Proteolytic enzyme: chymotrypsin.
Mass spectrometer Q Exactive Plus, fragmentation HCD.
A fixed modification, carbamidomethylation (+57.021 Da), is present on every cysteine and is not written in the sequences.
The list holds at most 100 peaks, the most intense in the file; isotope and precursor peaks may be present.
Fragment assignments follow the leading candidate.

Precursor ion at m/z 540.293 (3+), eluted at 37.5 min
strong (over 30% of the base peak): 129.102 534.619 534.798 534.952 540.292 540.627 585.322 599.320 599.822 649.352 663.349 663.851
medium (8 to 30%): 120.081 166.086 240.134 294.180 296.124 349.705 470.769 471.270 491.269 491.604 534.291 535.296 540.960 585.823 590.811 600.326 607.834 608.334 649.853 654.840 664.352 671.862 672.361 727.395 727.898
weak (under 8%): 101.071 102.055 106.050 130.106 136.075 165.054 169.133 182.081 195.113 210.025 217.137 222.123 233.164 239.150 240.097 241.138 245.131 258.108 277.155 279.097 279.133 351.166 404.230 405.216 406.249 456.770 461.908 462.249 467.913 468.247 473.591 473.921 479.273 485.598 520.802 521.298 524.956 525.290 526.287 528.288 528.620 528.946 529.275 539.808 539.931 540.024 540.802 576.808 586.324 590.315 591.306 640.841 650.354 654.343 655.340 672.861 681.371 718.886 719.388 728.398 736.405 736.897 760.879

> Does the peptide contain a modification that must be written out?
No modifications to list.

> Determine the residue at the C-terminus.
Phenylalanine, F.

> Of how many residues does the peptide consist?
13 residues.

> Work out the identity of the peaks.
166.086 y(1) +F | 294.180 y(2) +K | 349.705 b(6)^2 | 406.249 b(7)^2 +I | 470.769 b(8)^2 +E | 534.798 b(9)^2 +Q | 599.320 b(10)^2 +E | 663.349 b(11)^2 +Q | 727.395 b(12)^2 +K | 277.155 y(2)-NH3 | 404.230 y(3)-H2O | 405.216 y(3)-NH3 | 526.287 b(9)-NH3^2 | 590.315 b(10)-H2O^2 | 590.811 b(10)-NH3^2 | 654.343 b(11)-H2O^2 | 654.840 b(11)-NH3^2 | 718.886 b(12)-NH3^2 | 534.291 prec-H2O^3 | 534.619 prec-NH3^3 | 540.292 prec^3 | 240.097 int EQ-H2O | 258.108 int EQ | 101.071 imm Q | 102.055 imm E | 120.081 imm F | 471.270 b(8)^2 M+1 | 534.952 prec-NH3^3 M+1 | 535.296 b(9)^2 M+1 | 540.627 prec^3 M+1 | 540.960 prec^3 M+2 | 599.822 b(10)^2 M+1 | 600.326 b(10)^2 M+2 | 655.340 b(11)-NH3^2 M+1 | 663.851 b(11)^2 M+1 | 664.352 b(11)^2 M+2 | 719.388 b(12)-NH3^2 M+1 | 727.898 b(12)^2 M+1 | 728.398 b(12)^2 M+2

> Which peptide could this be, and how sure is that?
RGLQSRIEQEQKF
Confidence in the match: 99%
Alternatives: none